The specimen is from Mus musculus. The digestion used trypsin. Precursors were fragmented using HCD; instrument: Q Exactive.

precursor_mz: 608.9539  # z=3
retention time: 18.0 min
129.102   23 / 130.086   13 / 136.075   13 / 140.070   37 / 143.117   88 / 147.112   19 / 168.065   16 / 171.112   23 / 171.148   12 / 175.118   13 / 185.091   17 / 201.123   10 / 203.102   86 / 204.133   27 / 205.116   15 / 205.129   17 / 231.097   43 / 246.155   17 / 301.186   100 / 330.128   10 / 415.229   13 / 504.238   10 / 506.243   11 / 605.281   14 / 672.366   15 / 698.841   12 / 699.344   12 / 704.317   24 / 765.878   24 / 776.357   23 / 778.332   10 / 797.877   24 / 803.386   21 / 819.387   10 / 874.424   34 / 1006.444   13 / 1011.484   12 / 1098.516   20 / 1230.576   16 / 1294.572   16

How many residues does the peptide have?
A total of 16 residues.

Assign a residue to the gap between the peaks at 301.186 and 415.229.
They sit 114.043 apart, and that matches asparagine (N) (residue mass 114.043).

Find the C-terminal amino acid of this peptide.
Lysine (K).

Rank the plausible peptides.
TEFDREIDM[Oxidation]GSLNPGK, 0.99

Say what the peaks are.
301.186  y3+
203.102  a2+
231.097  b2+
204.133  y2+
797.877  y14++
765.878  y14-CH4SO++
129.102  y1-H2O+
147.112  y1+
672.366  y7+
1006.444  b8+
130.086  y1-NH3+
415.229  y4+
778.332  b6+
201.123  internal-SL
Another precursor seems to contribute: GIEQAVQSHAVAEEEAR (3+), giving b2+ 171.112, y1+ 175.118, y2+ 246.155, y4+ 504.238, y6+ 704.317, y7+ 803.386, y8+ 874.424, y9+ 1011.484, y10+ 1098.516